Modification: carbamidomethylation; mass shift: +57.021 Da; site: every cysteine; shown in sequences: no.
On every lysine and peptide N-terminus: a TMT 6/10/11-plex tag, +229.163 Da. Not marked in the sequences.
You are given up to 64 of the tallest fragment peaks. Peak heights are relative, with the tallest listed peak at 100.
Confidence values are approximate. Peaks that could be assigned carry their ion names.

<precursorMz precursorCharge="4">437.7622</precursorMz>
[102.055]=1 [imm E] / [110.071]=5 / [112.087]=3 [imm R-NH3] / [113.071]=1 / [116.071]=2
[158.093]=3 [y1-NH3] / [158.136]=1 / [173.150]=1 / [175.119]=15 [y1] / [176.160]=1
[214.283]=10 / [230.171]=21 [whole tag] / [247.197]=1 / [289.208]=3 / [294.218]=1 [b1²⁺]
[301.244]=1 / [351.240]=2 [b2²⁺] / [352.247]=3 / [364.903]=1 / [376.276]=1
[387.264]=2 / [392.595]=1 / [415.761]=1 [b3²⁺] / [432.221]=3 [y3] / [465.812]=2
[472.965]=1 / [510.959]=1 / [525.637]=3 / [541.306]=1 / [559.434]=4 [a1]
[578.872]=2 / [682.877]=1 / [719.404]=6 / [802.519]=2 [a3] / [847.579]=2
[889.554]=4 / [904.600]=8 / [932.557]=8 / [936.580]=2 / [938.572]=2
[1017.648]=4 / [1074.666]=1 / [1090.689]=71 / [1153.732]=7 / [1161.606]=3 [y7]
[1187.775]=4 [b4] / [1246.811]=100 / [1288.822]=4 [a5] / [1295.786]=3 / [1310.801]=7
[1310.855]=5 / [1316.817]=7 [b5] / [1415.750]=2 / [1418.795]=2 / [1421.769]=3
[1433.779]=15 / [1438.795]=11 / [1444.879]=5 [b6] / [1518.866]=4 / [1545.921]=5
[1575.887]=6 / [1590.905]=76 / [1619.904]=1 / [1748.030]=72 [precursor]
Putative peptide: KNEKEQER [0.90]
Mass error: +0.0 ppm; Share of listed intensity explained: 27%; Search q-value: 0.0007; Protein match: BRISC complex subunit Abraxas 2 (ABRAXAS2, Q15018); Location: 252-259

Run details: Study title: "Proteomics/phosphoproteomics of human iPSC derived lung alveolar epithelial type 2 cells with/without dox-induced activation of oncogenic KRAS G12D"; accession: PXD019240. The sample was sourced from Homo sapiens. The sample: strain: iPSC line with NKX2-1 GFP and SFTPC tdTomato reporters; material: iPSC-derived alveolar epithelial type 2 cells; genotype: doxycycline-inducible KRAS G12D in AAVS1; extract: whole proteome; tmt mix: doxycycline vs vehicle. Peptides were generated by digestion with trypsin. The mass spectrometer used for acquisition was Q Exactive HF-X. Peaks come from MaxQuant's processed lists, in which most multiply charged fragments are given as 1+.